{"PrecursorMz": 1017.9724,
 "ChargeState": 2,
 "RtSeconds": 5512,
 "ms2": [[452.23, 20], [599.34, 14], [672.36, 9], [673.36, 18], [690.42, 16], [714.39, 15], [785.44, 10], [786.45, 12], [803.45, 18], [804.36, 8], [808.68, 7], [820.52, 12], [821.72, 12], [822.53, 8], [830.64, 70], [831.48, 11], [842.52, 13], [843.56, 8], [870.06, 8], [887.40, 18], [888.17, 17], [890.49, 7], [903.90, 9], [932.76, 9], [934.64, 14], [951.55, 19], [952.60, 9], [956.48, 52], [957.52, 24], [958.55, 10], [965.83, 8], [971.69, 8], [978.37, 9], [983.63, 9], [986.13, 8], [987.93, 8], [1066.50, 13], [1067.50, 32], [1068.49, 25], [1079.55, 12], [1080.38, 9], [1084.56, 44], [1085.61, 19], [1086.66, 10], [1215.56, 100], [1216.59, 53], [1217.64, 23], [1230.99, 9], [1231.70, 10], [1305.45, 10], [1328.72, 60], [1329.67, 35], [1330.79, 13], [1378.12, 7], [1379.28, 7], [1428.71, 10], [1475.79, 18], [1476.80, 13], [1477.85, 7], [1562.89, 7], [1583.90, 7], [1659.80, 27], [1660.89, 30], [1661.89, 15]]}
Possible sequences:
1. FNNPSFLMQNQDFFASK	99%
Modified residues: none
Formula: C93H131N23O27S
Bond coverage: 12 of 16
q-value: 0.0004
Protein: Endo-1,4-beta-glucanase (celM, Q601F0)
Location: 160-176
Observed mass: 2033.930 Da
Specificity: one end was not made by the enzyme
Order taken from the database: F1-N2, F14-K17
Fragment annotation: 452.23: y4; 599.34: y5; 690.42: b6-NH3; 714.39: y6; 803.45: b7-NH3; 804.36: b7-NH3 M+1; 820.52: b7; 830.64: y14 2+; 842.52: y7; 843.56: y7 M+1; 887.40: y15 2+; 951.55: b8; 952.60: b8 M+1; 956.48: y8; 957.52: y8 M+1; 1066.50: y9-H2O; 1067.50: y9-NH3; 1068.49: y9-NH3 M+1; 1079.55: b9; 1080.38: b9 M+1; 1084.56: y9; 1085.61: y9 M+1; 1215.56: y10; 1216.59: y10 M+1; 1328.72: y11; 1329.67: y11 M+1; 1475.79: y12; 1476.80: y12 M+1; 1562.89: y13; 1583.90: b13; 1659.80: y14; 1660.89: y14 M+1

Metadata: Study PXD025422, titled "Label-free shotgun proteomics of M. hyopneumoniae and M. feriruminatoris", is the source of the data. Organisms in this study: Mesomycoplasma hyopneumoniae 232 and Mycoplasma feriruminatoris. Recorded for this sample: strain: 232; material: cells; medium: Hayflick medium without glucose with 0.5% sodium pyruvate; time: 48 h growth. Proteins were digested with trypsin. Measured on LTQ Orbitrap Velos (CID). Fragment masses are of low resolution, good to about 0.5 m/z.